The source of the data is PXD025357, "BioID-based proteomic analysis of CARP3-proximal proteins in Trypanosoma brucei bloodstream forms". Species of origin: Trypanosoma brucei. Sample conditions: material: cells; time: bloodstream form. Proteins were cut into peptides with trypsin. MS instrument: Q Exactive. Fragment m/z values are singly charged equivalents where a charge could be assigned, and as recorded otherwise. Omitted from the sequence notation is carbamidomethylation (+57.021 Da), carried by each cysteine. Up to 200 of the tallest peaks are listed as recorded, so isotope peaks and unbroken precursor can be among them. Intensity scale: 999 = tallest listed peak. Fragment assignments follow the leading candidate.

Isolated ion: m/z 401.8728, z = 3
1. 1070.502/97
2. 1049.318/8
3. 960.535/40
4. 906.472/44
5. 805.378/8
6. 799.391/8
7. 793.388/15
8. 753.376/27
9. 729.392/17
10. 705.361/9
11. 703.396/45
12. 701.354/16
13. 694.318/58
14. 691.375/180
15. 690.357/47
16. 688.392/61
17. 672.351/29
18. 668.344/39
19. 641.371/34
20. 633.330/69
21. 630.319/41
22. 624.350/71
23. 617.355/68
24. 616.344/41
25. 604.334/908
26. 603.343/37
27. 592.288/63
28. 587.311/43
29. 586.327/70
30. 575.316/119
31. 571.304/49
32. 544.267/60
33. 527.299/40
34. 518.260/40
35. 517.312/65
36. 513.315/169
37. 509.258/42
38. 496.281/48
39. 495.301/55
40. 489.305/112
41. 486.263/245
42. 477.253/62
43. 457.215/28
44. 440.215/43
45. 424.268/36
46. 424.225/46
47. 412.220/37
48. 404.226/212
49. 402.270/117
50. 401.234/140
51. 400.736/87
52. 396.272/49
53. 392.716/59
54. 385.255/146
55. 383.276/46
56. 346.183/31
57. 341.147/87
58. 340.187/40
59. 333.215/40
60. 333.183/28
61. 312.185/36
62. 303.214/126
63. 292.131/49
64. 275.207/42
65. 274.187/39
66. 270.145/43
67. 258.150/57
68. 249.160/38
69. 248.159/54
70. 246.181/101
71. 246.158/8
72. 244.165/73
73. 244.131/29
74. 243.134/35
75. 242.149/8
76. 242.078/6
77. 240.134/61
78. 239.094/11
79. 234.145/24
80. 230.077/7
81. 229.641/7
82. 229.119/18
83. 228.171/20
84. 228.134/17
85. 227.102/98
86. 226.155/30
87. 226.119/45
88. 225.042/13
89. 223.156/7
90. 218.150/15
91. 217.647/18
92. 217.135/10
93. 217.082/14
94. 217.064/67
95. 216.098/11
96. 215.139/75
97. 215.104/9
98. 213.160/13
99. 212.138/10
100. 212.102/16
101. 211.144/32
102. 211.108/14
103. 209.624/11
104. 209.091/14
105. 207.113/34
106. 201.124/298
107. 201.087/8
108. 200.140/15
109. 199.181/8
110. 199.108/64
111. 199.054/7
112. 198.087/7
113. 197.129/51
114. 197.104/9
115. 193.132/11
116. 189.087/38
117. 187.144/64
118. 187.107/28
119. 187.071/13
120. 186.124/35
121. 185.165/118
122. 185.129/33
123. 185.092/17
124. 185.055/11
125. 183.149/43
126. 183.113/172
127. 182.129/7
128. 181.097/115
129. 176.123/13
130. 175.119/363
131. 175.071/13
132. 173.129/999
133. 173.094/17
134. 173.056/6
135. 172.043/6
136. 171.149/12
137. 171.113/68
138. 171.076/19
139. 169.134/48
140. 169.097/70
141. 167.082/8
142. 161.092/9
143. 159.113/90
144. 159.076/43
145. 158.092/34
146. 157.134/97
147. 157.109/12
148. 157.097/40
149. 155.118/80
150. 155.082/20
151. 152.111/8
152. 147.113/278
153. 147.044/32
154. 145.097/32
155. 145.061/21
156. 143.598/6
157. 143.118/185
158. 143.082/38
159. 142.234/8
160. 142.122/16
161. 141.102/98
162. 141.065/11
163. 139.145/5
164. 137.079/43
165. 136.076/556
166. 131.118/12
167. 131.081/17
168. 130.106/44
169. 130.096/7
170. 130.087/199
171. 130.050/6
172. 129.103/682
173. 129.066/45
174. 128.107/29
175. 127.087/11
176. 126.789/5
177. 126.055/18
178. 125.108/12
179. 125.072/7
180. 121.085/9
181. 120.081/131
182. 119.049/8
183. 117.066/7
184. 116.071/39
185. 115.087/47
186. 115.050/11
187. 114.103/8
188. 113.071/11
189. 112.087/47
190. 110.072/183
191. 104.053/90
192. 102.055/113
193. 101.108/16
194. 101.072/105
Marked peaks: 101.108 [imm K], 102.055 [imm E], 104.053 [imm M], 112.087 [imm R-NH3], 141.102 [a2], 143.598 [y2-NH3^2], 152.111 [y2^2], 157.109 [y1-H2O], 158.092 [y1-NH3], 169.097 [b2], 175.119 [y1], 176.123 [y1 M+1], 209.624 [y3^2], 270.145 [a3], 303.214 [y2], 486.263 [y8-CH4SO^2], 509.258 [y8-H2O^2], 518.260 [y8^2], 630.319 [y5-CH4SO], 694.318 [y5], 729.392 [y6-CH4SO], 793.388 [y6], 906.472 [y7]
Candidates:
#1 APELVM[+15.9949]EDKR | 0.90
Theoretical neutral mass: 1202.5965 Da | Mass error: +0.0 ppm | Backbone bonds with an ion: 7 of 9 | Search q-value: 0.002 | Species: Trypanosoma brucei | Precursor neutral mass: 1202.597 Da